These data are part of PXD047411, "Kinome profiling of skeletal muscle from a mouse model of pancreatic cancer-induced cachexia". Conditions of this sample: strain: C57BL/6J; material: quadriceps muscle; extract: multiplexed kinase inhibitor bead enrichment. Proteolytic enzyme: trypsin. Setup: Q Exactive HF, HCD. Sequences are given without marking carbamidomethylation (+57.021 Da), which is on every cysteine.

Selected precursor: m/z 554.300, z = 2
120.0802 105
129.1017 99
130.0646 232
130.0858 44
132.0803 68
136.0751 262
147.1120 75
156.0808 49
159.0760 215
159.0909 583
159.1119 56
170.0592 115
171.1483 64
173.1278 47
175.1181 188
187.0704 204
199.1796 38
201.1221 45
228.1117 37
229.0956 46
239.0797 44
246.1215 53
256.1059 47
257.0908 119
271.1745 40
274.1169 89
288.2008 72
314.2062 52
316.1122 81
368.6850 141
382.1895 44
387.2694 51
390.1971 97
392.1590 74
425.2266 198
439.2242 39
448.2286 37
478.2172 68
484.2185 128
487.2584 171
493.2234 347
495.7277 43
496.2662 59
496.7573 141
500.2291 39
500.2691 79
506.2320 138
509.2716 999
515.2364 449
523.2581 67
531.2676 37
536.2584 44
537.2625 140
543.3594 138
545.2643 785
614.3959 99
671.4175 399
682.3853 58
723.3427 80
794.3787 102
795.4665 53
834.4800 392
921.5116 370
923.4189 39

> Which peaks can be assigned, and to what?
[(175.1181, "y1+ +R"), (288.2008, "y2+ +L"), (387.2694, "y3+ +V"), (543.3594, "y5+ +GV"), (614.3959, "y6+ +A"), (671.4175, "y7+ +G"), (834.4800, "y8+ +Y"), (921.5116, "y9+ +S"), (274.1169, "b2+ +WS"), (271.1745, "y2-NH3+"), (256.1059, "b2-H2O+"), (246.1215, "a2+"), (136.0751, "imm. Y"), (159.0909, "imm. W")]

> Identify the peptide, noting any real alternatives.
WSYGAGVVLR [firm]

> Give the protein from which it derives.
Sorting and assembly machinery component 50 homolog (Samm50, Q8BGH2), residues 424 to 433.